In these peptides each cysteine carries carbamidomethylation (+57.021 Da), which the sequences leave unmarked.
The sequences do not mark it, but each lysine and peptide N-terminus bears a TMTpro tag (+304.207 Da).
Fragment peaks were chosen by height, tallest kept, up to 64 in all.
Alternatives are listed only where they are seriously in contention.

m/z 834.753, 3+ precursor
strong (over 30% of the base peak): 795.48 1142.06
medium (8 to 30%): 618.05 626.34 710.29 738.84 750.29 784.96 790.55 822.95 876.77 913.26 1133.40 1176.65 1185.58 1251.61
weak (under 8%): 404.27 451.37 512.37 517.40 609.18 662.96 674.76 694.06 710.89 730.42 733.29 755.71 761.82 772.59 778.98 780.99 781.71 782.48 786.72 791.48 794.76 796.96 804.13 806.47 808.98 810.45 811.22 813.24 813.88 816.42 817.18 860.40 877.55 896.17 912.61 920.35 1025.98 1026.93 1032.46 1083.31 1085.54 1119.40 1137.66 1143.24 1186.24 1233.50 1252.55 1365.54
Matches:
1. VITNQYNNPAGLYSSENISN (confidence 90%)
Modifications: only the fixed ones
Formula: C102[13C]7H169N27[15N]2O38
Share of listed intensity explained: 58%
Bonds covered: 11 of 19
Species: Homo sapiens
Specificity: one end was not made by the enzyme
Order taken from the database: T3-Q5, Y6-N7, N8-A10, S14-N17
Marked peaks: b18²⁺ at 1142.06 | b12²⁺ at 795.48 | b11²⁺ at 738.84 | y8 at 913.26 | b8²⁺ or y12²⁺ at 626.34 | b13²⁺ at 876.77 | y7 at 750.29 | b8 or y12 at 1251.61 | b19²⁺ at 1185.58 | b10²⁺ at 710.29 | b19-H2O²⁺ at 1176.65 | y7-NH3 at 733.29 | y10 at 1083.31 | b5 at 860.40 | b17²⁺ at 1085.54 | b2 at 517.40 | b7 at 1137.66 | b1 at 404.27 | y13 at 1365.54

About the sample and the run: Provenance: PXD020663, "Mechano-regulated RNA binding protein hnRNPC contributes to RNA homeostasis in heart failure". The sample material stems from Homo sapiens. The sample was digested using trypsin. MS/MS on Orbitrap Fusion Lumos, fragmentation by CID. Fragments were measured at unit resolution, so match them within 0.5 m/z.